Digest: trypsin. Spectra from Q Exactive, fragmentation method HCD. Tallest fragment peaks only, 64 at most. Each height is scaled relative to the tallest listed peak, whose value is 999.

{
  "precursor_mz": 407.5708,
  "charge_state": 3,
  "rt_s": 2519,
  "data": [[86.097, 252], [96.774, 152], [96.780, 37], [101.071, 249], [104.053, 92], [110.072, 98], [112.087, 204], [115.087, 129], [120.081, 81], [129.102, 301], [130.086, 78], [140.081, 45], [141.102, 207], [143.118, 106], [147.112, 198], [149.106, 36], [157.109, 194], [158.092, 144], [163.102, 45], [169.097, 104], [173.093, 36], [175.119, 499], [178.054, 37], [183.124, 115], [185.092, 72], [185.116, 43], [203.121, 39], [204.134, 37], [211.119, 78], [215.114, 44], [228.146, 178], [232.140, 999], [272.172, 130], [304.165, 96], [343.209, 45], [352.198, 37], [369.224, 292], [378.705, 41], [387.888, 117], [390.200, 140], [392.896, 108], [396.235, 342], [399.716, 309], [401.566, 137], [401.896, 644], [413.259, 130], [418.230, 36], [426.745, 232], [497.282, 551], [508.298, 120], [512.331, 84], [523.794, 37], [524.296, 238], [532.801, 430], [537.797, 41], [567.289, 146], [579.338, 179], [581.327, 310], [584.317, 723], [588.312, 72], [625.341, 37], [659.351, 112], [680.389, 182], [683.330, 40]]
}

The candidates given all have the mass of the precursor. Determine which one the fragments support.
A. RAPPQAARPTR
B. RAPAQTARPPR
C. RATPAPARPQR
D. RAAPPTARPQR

B fits best.

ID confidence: 99%
Explained peaks: 401.896 precursor-NH3^3+, 497.282 y9^2+, 175.119 y1, 532.801 y10^2+, 396.235 b4, 369.224 y3, 101.071 Imm-Q, 524.296 b5, 426.745 b8^2+, 141.102 internal AP-CO, 112.087 Imm-R-NH3, 157.109 y1-H2O, 680.389 y6-NH3, 579.338 y5-NH3, 228.146 b2, 158.092 y1-NH3, 401.566 precursor-H2O^3+, 272.172 y2, 508.298 y4-NH3, 169.097 internal AP, 211.119 b2-NH3, 163.102 b3^2+, 185.116 y3^2+, 523.794 b10^2+, 352.198 y3-NH3, 625.341 b6, 418.230 b8-NH3^2+, 173.093 internal TA